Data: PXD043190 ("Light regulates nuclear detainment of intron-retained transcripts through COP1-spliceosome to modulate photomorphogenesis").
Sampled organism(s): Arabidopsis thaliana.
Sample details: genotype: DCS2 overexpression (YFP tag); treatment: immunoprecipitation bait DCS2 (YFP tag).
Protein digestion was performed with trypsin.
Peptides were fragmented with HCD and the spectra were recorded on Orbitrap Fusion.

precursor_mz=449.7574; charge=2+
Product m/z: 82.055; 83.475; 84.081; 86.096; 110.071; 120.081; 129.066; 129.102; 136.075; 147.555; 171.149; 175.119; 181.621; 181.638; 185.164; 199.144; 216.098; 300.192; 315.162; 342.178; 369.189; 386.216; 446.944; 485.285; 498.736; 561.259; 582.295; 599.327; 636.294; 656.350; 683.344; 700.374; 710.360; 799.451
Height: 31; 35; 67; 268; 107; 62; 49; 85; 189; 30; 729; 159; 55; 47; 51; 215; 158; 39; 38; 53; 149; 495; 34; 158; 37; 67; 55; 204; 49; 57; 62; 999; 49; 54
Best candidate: VVTNVPNR
Certainty: 0.99
Modifications: none | Molecular formula: C38H67N13O12 | Theoretical neutral mass: 897.5032 Da | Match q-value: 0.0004 | Observed mass: 897.500 Da | Residues whose order the peaks leave open: P6-N7
Assignments:
- 175.119: y1
- 386.216: y3
- 485.285: y4
- 599.327: y5
- 700.374: y6
- 199.144: b2
- 300.192: b3
- 369.189: y3-17
- 582.295: y5-17
- 683.344: y6-17
- 342.178: y6-17(2+)
- 171.149: a2
- 216.098: internal TN